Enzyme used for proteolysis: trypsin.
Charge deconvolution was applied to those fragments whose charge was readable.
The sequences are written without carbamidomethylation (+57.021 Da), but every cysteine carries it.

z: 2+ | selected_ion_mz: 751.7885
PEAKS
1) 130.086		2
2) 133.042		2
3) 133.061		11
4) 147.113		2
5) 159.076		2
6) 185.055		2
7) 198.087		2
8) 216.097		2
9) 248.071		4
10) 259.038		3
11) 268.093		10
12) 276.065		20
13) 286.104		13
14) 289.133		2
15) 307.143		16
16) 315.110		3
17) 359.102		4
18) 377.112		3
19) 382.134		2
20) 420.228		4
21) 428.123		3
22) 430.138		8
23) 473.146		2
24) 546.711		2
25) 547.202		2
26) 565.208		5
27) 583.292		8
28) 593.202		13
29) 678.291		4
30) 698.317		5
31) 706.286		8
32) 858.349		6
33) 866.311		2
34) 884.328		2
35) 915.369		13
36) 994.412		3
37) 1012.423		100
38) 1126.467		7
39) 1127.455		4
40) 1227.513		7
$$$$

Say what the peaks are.
130.086 = y1-17, 133.042 = immonium C(cam), 147.113 = y1, 198.087 = TN-18 internal, 216.097 = TN internal, 248.071 = a2, 276.065 = b2, 289.133 = y2-18, 307.143 = y2, 315.110 = PGC internal, 359.102 = b3-18, 377.112 = b3, 420.228 = y3, 430.138 = PGCD internal, 473.146 = b4-18, 583.292 = y4, 593.202 = PGCDY internal, 698.317 = y5, 706.286 = PGCDYI internal, 858.349 = y6, 915.369 = y7, 994.412 = y8-18, 1012.423 = y8, 1126.467 = y9, 1227.513 = y10

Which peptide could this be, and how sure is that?
1. DCTNPGCDYICK, probability 99%